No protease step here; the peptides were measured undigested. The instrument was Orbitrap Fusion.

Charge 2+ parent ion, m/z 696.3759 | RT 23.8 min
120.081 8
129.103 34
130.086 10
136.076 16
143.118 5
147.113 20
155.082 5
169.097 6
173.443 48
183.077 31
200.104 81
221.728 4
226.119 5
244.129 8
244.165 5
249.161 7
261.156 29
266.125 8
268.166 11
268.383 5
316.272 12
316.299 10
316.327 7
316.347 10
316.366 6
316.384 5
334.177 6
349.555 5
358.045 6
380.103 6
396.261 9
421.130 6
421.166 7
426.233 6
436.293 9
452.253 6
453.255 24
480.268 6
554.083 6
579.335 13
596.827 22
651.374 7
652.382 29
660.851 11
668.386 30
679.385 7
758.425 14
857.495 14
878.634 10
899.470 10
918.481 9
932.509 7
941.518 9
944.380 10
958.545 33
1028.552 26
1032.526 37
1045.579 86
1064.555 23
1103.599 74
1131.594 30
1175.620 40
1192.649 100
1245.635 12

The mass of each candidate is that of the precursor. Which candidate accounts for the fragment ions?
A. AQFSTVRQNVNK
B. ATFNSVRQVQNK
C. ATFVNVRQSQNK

The answer is AQFSTVRQNVNK, option A. Compare the matched b and y ions: 14 for A, 6 for B and 5 for C.

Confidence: 99%
Fragment assignments: 120.081 F immonium; 129.103 y1-H2O; 130.086 y1-NH3; 147.113 y1; 183.077 b2-NH3; 200.104 b2; 244.129 y2-NH3; 261.156 y2; 596.827 y10++; 660.851 y11++; 758.425 y6; 857.495 y7; 918.481 b8; 941.518 y8-NH3; 958.545 y8; 1028.552 y9-NH3; 1032.526 b9; 1045.579 y9; 1103.599 a10; 1131.594 b10; 1175.620 y10-NH3; 1192.649 y10; 1245.635 b11